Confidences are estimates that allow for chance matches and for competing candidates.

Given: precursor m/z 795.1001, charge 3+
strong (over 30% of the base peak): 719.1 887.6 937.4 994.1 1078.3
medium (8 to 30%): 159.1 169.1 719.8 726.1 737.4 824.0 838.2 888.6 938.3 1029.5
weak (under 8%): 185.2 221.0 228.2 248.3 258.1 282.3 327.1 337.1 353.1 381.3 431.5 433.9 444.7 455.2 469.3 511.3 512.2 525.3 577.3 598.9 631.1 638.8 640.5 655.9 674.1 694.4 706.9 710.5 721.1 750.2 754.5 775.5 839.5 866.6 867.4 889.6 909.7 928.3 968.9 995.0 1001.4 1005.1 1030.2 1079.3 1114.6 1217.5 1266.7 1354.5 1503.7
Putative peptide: TGAPAIVVSDERDALLETGGGVKK
Conf.: confident, 99%
Could also be: none
Modified residues: none; Chemical formula: C102H175N29O36; Calculated mass: 2382.2755 Da; Precursor mass error: +1.3 ppm; Explained intensity: 43%; Bond coverage: 10 of 23; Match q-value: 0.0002; Observed mass: 2382.278 Da; Order not shown by the fragments: T1-G2, A5-I6, S9-R12, D13-L15, E17-G20, G21-K24
Assignments: 159.1 b2 | 327.1 b4 | 431.5 y4 | 444.7 y9(2+) | 511.3 b6 | 598.9 b12(2+) | 719.1 y21(3+) | 775.5 y8 | 838.2 y16(2+) | 887.6 y17(2+) | 937.4 y18(2+) | 1029.5 y20(2+)

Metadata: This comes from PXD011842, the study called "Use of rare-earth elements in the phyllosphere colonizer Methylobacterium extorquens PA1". Organism: Methylorubrum extorquens PA1. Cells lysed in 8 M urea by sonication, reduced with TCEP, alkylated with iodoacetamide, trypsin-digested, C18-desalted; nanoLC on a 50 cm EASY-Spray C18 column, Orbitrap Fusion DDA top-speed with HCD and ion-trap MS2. Recorded for this sample: strain: PA1; material: bacterial cells; setting: in planta (Arabidopsis thaliana phyllosphere). Proteolytic enzyme: trypsin. Which instrument and fragmentation? Orbitrap Fusion and HCD. Low-resolution MS/MS; allow 0.5 m/z on fragment masses.